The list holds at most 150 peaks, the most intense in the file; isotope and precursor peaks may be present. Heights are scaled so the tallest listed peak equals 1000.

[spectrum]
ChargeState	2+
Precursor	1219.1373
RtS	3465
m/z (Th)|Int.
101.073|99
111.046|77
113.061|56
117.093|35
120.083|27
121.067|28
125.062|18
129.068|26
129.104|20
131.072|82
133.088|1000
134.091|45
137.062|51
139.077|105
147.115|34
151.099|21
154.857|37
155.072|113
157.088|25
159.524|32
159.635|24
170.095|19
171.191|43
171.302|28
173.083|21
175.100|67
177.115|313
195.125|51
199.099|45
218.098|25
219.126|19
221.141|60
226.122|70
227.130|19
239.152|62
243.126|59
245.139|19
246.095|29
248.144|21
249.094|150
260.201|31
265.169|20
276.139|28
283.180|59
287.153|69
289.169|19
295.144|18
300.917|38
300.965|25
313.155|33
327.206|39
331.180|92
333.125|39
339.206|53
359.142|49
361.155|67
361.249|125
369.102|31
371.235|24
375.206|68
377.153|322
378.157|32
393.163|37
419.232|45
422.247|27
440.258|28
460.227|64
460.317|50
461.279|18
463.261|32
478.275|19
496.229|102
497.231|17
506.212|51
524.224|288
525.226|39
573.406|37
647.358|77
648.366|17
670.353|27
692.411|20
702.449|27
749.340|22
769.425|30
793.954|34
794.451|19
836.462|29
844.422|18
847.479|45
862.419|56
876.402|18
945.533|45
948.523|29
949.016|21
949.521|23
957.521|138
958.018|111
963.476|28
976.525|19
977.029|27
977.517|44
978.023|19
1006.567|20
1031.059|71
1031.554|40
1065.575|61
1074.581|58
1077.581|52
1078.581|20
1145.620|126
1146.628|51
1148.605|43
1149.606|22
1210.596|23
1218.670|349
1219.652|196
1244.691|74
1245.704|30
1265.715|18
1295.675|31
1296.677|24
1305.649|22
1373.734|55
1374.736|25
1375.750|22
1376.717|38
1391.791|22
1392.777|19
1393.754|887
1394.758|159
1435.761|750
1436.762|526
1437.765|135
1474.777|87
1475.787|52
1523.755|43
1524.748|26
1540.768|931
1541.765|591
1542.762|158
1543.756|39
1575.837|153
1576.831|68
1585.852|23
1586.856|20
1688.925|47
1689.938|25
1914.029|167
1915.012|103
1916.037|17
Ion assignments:
147.115,y1 +K
260.201,y2 +L
361.249,y3 +T
460.317,y4 +V
573.406,y5 +L
702.449,y6 +E
945.533,y8 +NE
1074.581,y9 +E
1145.620,y10 +A
1244.691,y11 +V
1373.734,y12 +E
1474.777,y13 +T
1575.837,y14 +T
1688.925,y15 +L
1914.029,y17 +PQ
957.521,y17++
1031.059,y18++ +F
249.094,b2 +M[Oxidation]T
377.153,b3 +Q
524.224,b4 +F
749.340,b6 +PQ
862.419,b7 +L
963.476,b8 +T
129.104,y1-H2O
948.523,y17-H2O++
313.155,b3-CH4SO
359.142,b3-H2O
460.227,b4-CH4SO
506.212,b4-H2O
844.422,b7-H2O
1542.762,b14-CH4SO
496.229,a4
339.206,internal PQL
440.258,internal PQLT
670.353,internal PQLTTE
101.073,imm Q
120.083,imm F
378.157,b3 13C
497.231,a4 13C
525.226,b4 13C
958.018,y17++ 13C
1031.554,y18++ 13C
1146.628,y10 13C
1245.704,y11 13C
1374.736,y12 13C
1375.750,y12 13C2
1475.787,y13 13C
1543.756,b14-CH4SO 13C
1576.831,y14 13C
1689.938,y15 13C
Candidate peptides:
1) M[Oxidation]TQFPQLTTEVAENEELVTLK: 90%
Modified residues: oxidation on M1 | Monoisotopic mass: 2436.2094 Da | Intensity explained: 28% | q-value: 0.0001 | Source protein: Peptidyl-prolyl cis-trans isomerase (CKN69_05290, A0A2R8A264) | Residues the ladder does not order: M1-T2, P5-Q6, N14-E15

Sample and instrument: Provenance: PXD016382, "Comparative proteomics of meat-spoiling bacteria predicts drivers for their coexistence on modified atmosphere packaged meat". Sample details: material: bacterial cells; medium: meat simulation medium; time: exponential growth phase. Protein digestion was performed with trypsin. The fragmentation method was HCD, and the measurements were made on Q Exactive HF-X.